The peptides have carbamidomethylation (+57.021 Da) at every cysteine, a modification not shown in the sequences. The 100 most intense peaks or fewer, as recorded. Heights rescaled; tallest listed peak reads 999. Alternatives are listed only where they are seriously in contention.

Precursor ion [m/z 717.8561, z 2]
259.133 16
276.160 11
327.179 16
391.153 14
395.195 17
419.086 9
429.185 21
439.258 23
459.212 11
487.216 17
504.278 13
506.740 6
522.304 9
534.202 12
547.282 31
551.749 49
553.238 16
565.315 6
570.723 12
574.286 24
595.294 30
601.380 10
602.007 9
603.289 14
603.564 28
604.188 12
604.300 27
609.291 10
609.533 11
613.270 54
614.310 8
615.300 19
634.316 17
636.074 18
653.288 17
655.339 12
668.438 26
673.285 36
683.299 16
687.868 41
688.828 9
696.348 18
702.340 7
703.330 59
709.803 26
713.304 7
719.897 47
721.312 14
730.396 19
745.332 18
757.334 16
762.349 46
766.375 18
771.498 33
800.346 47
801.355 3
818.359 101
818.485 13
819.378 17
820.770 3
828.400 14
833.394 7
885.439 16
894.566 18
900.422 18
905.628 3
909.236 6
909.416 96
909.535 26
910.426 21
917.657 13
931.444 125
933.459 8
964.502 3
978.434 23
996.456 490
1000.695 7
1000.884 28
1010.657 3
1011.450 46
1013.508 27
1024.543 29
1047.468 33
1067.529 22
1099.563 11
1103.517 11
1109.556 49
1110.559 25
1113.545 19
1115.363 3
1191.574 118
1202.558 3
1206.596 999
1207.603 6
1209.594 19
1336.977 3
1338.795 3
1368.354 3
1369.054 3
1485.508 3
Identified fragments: 276.160 y2 +KE, 504.278 y4 +DI, 762.349 y6 +EE, 909.416 y7 +F, 996.456 y8 +S, 1109.556 y9 +L, 1206.596 y10 +P, 439.258 b4, 931.444 b8, 259.133 y2-NH3, 615.300 y5-H2O, 745.332 y6-NH3, 978.434 y8-H2O, 595.294 y10-NH3++, 655.339 b6-H2O, 574.286 internal-PLSFE, 703.330 internal-PLSFEE, 910.426 y7 iso1, 1110.559 y9 iso1, 1207.603 y10 iso1
Interpretation: DLPLSFEEDIKE
How sure: 99%
Monoisotopic mass: 1433.6926 Da
Explained intensity: 58%
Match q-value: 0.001
Peptide ends: one end was not made by the enzyme

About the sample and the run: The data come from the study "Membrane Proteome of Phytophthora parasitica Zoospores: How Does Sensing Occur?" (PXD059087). Sample from Phytophthora nicotianae. Sample details: material: zoospore flagella membrane fraction; time: zoospore stage; medium: V8 liquid medium, then 2% water agar for 7 days, zoospores released in water; extract: membrane-enriched (Mem-PER), SDS-PAGE gel band in-gel tryptic digest. Digestion enzyme: trypsin. The spectra were recorded on timsTOF Pro.